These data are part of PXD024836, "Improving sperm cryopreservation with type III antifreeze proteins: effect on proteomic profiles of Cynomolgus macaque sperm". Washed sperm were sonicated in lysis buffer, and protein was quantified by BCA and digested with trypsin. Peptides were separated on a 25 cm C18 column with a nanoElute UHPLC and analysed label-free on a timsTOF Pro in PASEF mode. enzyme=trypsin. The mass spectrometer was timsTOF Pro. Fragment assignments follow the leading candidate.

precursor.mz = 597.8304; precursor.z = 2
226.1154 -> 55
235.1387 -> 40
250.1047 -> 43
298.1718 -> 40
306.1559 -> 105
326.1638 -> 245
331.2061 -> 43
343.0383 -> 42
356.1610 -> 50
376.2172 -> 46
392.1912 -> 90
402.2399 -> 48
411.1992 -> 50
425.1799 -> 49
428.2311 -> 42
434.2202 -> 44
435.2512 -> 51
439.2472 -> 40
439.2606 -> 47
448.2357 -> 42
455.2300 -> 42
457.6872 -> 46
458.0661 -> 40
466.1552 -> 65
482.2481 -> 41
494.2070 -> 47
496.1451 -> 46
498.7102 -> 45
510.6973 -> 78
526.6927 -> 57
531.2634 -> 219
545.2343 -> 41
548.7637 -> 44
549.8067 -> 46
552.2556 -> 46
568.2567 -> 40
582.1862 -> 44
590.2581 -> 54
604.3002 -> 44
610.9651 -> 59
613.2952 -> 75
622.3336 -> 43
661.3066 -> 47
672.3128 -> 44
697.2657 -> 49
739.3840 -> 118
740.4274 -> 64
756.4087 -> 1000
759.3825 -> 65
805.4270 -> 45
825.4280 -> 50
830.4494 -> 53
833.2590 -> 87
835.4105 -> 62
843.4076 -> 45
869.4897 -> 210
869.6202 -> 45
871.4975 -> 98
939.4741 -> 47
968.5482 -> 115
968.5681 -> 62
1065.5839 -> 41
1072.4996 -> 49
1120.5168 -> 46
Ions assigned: 226.12 = int. PQ, 298.17 = a3, 306.16 = y2, 326.16 = b3, 434.22 = y3, 435.25 = y7++, 439.25 = int. EVLP, 439.26 = b4, 531.26 = y4, 739.38 = y6-NH3, 756.41 = y6, 869.49 = y7, 871.50 = b8-H2O, 968.57 = y8
Possible identities:
- PEVLPKPQMR - 0.99
Mods: none; Matched intensity: 47%; Termini: one end was not made by the enzyme